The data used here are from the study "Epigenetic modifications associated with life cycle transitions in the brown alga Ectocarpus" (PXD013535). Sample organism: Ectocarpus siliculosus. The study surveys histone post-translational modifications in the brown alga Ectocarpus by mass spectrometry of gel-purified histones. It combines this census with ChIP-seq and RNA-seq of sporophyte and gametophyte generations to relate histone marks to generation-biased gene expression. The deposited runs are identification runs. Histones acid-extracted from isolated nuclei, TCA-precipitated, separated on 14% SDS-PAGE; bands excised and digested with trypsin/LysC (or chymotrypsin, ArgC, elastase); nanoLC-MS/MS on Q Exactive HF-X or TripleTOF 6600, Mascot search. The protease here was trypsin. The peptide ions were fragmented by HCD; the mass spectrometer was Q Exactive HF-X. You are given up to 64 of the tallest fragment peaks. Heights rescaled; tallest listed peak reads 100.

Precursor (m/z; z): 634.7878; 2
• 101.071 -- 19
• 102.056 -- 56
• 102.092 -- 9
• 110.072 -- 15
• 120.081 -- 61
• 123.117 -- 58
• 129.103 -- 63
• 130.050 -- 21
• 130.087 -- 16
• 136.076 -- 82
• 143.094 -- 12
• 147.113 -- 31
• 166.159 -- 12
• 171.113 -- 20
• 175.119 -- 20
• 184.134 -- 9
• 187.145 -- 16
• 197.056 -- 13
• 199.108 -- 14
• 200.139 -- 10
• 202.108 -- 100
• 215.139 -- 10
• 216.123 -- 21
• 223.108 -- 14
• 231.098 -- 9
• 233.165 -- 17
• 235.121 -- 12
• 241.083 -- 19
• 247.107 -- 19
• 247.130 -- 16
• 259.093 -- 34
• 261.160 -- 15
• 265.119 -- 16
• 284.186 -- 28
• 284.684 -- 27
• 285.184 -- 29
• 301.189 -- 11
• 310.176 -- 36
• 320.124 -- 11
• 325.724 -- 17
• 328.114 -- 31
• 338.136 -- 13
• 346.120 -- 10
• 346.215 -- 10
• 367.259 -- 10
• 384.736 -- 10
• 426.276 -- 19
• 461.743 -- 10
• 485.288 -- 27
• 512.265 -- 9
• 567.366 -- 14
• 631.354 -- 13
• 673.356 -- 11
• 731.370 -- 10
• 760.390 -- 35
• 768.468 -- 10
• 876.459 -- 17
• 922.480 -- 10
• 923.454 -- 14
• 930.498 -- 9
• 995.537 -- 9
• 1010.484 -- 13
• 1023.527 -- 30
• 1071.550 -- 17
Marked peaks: 147.113 y1+ +K, 310.176 y2+ +Y, 673.356 y5+ +SYI, 760.390 y6+ +S, 923.454 y7+ +Y, 1010.484 y8+ +S, 130.050 b1+ +[Formyl]-T, 259.093 b2+ +E, 129.103 y1-H2O+, 130.087 y1-NH3+, 241.083 b2-H2O+, 328.114 b3-H2O+, 102.056 a1+, 231.098 a2+, 320.124 int SYS-H2O, 338.136 int SYS, 136.076 Y immonium
Interpretation: [Formyl]-TESYSSYIYK
Assignment confidence: very likely
Close rivals: none
Precursor error: +0.2 ppm
Share of listed intensity explained: 36%
Cleavages seen: 7 of 9
Organism: Ectocarpus siliculosus
Order not shown by the fragments: S6-I8